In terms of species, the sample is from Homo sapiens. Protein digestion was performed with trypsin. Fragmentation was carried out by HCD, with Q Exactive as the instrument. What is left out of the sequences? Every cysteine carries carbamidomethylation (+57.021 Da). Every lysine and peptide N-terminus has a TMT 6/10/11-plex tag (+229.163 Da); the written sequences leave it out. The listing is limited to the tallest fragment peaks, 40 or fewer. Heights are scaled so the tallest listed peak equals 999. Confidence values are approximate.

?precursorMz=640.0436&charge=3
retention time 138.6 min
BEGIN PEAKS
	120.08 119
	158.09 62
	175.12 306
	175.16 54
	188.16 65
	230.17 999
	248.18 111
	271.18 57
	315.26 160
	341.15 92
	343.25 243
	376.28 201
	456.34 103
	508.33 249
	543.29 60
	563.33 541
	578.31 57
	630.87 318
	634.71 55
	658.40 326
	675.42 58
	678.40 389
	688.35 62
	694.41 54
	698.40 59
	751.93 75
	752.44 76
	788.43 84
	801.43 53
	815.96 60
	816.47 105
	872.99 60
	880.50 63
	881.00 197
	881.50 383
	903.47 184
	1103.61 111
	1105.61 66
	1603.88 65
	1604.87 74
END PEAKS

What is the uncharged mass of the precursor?
Subtract 1.00728 from the m/z and multiply the result by 3: 1917.109 Da.

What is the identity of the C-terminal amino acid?
That is arginine (R).

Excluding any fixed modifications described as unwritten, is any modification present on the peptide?
No, none to report.

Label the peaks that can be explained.
175.12 -> y(1) +R | 563.33 -> y(4) +FQI | 903.47 -> y(7) +PQD | 630.87 -> y(8)^2+ +K | 788.43 -> y(11)^2+ +LSD | 343.25 -> b(1) +L | 456.34 -> b(2) +L | 658.40 -> b(4) +SD | 508.33 -> b(5)^2+ +K | 678.40 -> b(8)^2+ +PQD | 751.93 -> b(9)^2+ +F | 815.96 -> b(10)^2+ +Q | 158.09 -> y(1)-NH3 | 271.18 -> y(2)-NH3 | 315.26 -> a(1) | 341.15 -> PQD internal | 698.40 -> DKPQ internal | 120.08 -> imm(F) | 230.17 -> intact tag | 752.44 -> b(9)^2+ isotope | 816.47 -> b(10)^2+ isotope

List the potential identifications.
#1 LLSDKPQDFQIR | 0.99

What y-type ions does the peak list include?
y1, y4, y7, y8 and y11.

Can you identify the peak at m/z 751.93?
m/z 751.93 is b(9)^2+: the first 9 residues (LLSDKPQDF), charge 2+.

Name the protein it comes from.
Dysferlin (DYSF, O75923), residues 212 to 223.